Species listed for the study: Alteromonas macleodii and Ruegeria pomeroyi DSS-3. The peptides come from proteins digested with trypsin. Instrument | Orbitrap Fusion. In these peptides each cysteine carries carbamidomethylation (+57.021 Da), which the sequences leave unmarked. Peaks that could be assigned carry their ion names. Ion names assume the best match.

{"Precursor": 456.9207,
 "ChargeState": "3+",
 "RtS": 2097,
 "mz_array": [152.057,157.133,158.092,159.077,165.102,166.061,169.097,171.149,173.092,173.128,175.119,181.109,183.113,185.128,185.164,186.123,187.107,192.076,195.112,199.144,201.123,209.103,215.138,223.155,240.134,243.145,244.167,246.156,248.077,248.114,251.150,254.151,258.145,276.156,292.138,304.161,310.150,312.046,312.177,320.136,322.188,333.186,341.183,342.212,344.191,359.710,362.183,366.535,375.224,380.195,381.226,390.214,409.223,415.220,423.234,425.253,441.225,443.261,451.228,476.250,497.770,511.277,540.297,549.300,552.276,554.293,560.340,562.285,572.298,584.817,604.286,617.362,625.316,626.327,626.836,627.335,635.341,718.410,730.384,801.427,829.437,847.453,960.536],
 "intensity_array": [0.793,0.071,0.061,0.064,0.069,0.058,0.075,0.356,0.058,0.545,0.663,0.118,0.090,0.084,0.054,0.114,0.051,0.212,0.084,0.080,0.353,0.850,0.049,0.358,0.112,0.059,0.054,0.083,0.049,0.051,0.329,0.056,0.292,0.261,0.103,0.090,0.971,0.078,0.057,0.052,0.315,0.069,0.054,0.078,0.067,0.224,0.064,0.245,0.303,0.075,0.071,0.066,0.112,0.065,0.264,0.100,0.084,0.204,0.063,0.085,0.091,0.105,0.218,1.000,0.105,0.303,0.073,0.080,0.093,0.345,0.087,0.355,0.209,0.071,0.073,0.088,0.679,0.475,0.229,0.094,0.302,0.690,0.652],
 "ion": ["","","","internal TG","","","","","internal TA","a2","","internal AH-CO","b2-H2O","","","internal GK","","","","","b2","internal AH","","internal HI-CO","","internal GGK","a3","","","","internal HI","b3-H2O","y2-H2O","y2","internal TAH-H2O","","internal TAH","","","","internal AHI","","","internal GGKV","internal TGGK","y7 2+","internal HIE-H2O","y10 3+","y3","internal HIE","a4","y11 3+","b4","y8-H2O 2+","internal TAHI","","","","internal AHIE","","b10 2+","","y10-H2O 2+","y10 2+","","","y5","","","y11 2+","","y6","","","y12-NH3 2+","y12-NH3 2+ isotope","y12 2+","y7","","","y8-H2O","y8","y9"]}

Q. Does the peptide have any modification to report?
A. No, none to report.

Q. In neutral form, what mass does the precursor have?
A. It comes to 1367.740 Da, via (m/z − 1.00728) × 3.

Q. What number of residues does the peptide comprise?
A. The peptide is 13 residues long.

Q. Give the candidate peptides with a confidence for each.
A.
1) VTAHIETGGKVEK (prob. 0.99)